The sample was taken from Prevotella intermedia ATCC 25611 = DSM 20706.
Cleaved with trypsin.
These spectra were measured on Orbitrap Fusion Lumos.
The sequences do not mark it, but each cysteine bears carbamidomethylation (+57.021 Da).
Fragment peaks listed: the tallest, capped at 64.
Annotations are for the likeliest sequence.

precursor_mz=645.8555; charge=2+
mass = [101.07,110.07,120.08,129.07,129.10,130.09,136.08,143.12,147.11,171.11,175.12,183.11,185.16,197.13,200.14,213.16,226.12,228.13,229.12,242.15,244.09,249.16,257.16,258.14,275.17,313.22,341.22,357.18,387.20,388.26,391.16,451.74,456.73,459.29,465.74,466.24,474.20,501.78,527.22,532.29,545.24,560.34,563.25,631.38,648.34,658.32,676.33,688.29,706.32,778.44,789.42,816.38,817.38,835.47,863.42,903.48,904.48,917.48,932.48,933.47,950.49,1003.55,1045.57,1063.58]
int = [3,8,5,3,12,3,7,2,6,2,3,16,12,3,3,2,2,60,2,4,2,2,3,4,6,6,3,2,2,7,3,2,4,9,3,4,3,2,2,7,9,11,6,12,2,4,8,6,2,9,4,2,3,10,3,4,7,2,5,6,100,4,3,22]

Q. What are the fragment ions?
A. 147.11 is y1 | 275.17 is y2 | 388.26 is y3 | 459.29 is y4 | 560.34 is y5 | 631.38 is y6 | 778.44 is y7 | 835.47 is y8 | 950.49 is y9 | 1063.58 is y10 | 532.29 is y10(2+) | 129.07 is b2 | 228.13 is b3 | 341.22 is b4 | 129.10 is y1-18 | 130.09 is y1-17 | 257.16 is y2-18 | 258.14 is y2-17 | 932.48 is y9-18 | 933.47 is y9-17 | 1045.57 is y10-18 | 101.07 is a2 | 200.14 is a3 | 313.22 is a4 | 143.12 is internal-AV-28 | 171.11 is internal-AV | 185.16 is internal-VI-28 | 213.16 is internal-VI | 229.12 is internal-ID | 242.15 is internal-LQ | 391.16 is internal-DGFA | 120.08 is immonium F

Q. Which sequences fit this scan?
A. GAVIDGFATALQK, 0.99